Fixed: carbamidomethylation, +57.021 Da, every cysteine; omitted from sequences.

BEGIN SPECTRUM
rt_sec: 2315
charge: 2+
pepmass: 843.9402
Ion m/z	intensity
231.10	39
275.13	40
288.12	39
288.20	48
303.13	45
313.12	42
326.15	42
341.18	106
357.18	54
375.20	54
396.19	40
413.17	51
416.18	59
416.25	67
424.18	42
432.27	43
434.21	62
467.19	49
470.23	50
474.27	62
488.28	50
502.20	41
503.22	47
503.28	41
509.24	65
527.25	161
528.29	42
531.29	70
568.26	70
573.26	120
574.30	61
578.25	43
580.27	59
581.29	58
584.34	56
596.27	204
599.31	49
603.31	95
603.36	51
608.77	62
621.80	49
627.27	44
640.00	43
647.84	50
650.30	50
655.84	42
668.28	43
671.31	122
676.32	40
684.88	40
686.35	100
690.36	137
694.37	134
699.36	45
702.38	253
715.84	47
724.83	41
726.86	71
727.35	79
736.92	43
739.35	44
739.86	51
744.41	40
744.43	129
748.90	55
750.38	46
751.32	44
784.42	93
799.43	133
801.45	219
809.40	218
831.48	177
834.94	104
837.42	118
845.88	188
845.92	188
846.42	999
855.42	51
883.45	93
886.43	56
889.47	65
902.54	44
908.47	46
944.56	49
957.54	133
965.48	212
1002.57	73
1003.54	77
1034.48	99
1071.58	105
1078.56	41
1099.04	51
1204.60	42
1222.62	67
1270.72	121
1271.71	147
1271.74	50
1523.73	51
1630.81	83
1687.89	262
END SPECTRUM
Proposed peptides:
#1 DAGLSTANGVVVDLEAR	99%
Theoretical neutral mass: 1685.8584 Da | Intensity explained: 16% | Cleavages seen: 8 of 16 | Source protein: Phenylpropionate dioxygenase ferredoxin reductase subunit (CCNA_03640, A0A0H3CFH7) | Position in protein: 256-272 | Protein's organism: Caulobacter vibrioides | Order not shown by the fragments: D1-L4, S5-A7, G9-V10, E15-R17
Labelled peaks:
357.18 b4
375.20 y3
488.28 y4
527.25 b6-18
603.31 y5
702.38 y6
784.42 y7-17
801.45 y7
834.94 prec-18(2+)
886.43 b10
957.54 y9
1071.58 y10

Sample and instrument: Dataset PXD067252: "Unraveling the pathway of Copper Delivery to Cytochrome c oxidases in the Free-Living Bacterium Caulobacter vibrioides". The sample originates from Caulobacter vibrioides NA1000. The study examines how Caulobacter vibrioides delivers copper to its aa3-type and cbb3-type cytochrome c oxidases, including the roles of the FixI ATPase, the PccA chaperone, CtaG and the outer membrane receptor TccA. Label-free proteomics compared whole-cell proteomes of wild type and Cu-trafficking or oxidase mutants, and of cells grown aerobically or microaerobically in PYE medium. Conditions of this sample: strain: NA1000; material: whole cells. The sample was digested using trypsin. What were the spectra measured on? timsTOF Pro.